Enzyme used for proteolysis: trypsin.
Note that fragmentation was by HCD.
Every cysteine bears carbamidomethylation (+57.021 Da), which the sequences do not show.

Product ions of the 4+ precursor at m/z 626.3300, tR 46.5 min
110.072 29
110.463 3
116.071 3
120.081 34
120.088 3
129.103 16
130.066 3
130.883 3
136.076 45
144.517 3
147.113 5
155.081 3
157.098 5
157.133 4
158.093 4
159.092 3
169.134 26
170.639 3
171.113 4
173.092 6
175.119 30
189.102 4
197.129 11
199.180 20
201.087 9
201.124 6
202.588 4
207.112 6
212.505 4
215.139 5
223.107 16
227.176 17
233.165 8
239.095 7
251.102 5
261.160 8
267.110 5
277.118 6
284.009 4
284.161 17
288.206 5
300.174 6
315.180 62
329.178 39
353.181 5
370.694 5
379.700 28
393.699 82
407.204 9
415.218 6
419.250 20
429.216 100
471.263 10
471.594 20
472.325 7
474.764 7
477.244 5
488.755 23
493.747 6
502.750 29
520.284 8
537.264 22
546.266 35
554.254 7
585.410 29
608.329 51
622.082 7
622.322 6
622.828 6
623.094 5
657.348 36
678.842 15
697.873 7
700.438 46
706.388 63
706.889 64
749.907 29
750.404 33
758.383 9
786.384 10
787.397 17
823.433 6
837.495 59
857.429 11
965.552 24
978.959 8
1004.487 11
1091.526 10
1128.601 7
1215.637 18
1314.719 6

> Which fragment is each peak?
y1 175.12
y2 288.21
y4 472.33
y5 585.41
y6 700.44
y7 837.50
y7++ 419.25
y8 965.55
y9 1128.60
y10 1215.64
y10++ 608.33
y11 1314.72
y12++ 706.39
y12+++ 471.26
y13++ 749.91
y14++ 823.43
b2 251.10
b3 407.20
b4 520.28
b5 657.35
b5++ 329.18
b6 786.38
b6++ 393.70
b7 857.43
b7++ 429.22
b8 1004.49
b8++ 502.75
b9 1091.53
b9++ 546.27
y1-NH3 158.09
y8-NH3++ 474.76
y12-NH3++ 697.87
b8-H2O++ 493.75
b9-H2O++ 537.26
b12-H2O++ 678.84
a2 223.11
int PV-CO 169.13
int EA-CO 173.09
int PV 197.13
int LL-CO 199.18
int EA 201.09
int LL 227.18
int HE 267.11
int SPV 284.16
imm. H 110.07
imm. F 120.08
imm. Y 136.08
y12++ isotope 706.89
y13++ isotope 750.40

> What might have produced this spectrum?
SYRLHEAFSPVSYQHDLALLR
Est. probability: 99%

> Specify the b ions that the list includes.
b2, b3, b4, b5, b6, b7, b8 and b9.

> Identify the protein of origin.
Coagulation factor XII (F12, P00748), residues 446 to 466.